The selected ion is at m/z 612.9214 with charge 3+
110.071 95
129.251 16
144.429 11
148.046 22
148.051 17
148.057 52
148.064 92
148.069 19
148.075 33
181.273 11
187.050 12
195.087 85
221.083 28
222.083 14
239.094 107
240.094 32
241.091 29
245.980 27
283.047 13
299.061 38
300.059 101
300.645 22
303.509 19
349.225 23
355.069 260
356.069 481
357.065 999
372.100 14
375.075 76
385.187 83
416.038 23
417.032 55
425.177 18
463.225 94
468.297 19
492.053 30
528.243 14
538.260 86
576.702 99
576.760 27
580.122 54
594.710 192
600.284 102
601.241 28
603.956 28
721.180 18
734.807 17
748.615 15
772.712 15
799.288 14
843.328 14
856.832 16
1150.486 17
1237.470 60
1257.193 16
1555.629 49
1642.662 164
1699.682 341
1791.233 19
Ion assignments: 463.225 is y5+; 600.284 is y6+; 300.645 is y6++; 1150.486 is y11+; 734.807 is y15++; 1555.629 is y16+; 1642.662 is y17+; 1699.682 is y18+; 195.087 is b2+; 1237.470 is b13+; 110.071 is H immonium
Best match: HGSSSGSSS[Formyl]SYGQHGSGSR (15%) or HGSSSGSSSS[Formyl]YGQHGSGSR (15%)
Localization is not certain.
Observed mass: 1835.742 Da

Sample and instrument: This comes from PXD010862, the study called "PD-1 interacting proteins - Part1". In terms of species, the sample is from Mus musculus. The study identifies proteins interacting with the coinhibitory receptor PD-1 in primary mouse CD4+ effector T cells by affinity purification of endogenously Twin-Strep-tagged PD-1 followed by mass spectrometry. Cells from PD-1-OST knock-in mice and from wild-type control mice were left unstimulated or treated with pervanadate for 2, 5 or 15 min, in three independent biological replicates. Recorded for this sample: material: CD4+ effector T cells; extract: Strep-Tactin affinity purification of PD-1 complexes. The digest was prepared with trypsin. Measured on Orbitrap Fusion Lumos. Where isotope peaks gave a fragment's charge, it was converted to its singly charged m/z.